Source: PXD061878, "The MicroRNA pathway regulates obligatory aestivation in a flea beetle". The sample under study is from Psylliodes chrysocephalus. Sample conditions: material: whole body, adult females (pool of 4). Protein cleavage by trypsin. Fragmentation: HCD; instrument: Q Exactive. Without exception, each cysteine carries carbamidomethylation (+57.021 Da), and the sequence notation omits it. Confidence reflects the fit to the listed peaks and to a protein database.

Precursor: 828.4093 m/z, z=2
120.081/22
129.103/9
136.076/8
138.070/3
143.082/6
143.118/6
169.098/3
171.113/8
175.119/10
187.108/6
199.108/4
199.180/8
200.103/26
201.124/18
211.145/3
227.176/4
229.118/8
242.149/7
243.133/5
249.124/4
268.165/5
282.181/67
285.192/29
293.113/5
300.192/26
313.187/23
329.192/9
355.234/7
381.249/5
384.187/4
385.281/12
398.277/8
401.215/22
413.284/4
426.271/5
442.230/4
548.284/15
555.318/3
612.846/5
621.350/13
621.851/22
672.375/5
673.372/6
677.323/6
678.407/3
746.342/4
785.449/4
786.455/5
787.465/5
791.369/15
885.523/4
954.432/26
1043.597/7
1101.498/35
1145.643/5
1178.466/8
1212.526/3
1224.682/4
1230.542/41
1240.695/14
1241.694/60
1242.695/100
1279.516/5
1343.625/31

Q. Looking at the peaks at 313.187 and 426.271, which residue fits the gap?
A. Difference 113.084, in line with leucine or isoleucine (L/I) (residue mass 113.084).

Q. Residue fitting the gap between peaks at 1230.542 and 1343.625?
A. The observed gap, 113.083, agrees with the residue mass of leucine or isoleucine (L/I), 113.084.

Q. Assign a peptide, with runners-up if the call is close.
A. AAGLLEFYNEFPER
Conf.: 0.99

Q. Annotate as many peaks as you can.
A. 120.081 = immonium F; 136.076 = immonium Y; 143.082 = b2; 175.119 = y1; 200.103 = b3; 242.149 = int AGL; 285.192 = a4; 313.187 = b4; 355.234 = int AGLL; 384.187 = y3-NH3; 398.277 = a5; 401.215 = y3; 426.271 = b5; 548.284 = y4; 555.318 = b6; 677.323 = y5; 791.369 = y6; 954.432 = y7; 1101.498 = y8; 1212.526 = y9-H2O; 1230.542 = y9; 1343.625 = y10

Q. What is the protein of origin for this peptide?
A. Deltamethrin resistance protein prag01 domain-containing protein (PSYICH_LOCUS4115, A0A9P0CMH2), residues 75 to 88.

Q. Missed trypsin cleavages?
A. The peptide contains none.

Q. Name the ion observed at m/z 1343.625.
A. Ion y10 is the peak at m/z 1343.625: the last 10 residues (LEFYNEFPER), charge 1+.